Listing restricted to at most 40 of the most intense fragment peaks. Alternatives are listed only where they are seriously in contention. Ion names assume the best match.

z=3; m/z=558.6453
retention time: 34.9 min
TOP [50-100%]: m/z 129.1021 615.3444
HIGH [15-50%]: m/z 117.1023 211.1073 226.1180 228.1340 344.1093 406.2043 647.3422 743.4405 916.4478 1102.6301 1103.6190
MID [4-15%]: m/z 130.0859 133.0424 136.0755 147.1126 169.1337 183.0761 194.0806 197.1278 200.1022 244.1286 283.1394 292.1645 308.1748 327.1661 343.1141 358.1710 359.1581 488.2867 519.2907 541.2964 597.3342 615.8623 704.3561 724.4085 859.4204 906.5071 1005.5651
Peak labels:
147.1126,y1 +K
615.3444,y6
308.1748,y6^2
743.4405,y7 +K
906.5071,y8 +Y
1005.5651,y9 +V
1102.6301,y10 +P
615.8623,y11^2 +K
228.1340,b2 +VQ
129.1021,y1-H2O
130.0859,y1-NH3
597.3342,y6-H2O
211.1073,b2-NH3
283.1394,int PGQ
488.2867,int KPVY
136.0755,imm(Y)
Assignment: VQTDKPVYKPGQSVK
Confidence: high, 99%
Modifications: none
Error: -0.4 ppm
Explained intensity: 53%
Bond coverage: 8 of 14
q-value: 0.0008
Measured neutral mass: 1672.914 Da
Specificity: one end was not made by the enzyme
Order not fixed by the main ion series: V1-Q2, T3-D4, P10-V14

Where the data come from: Enzyme used for proteolysis: trypsin. Tandem mass spectra were obtained on Q Exactive Plus.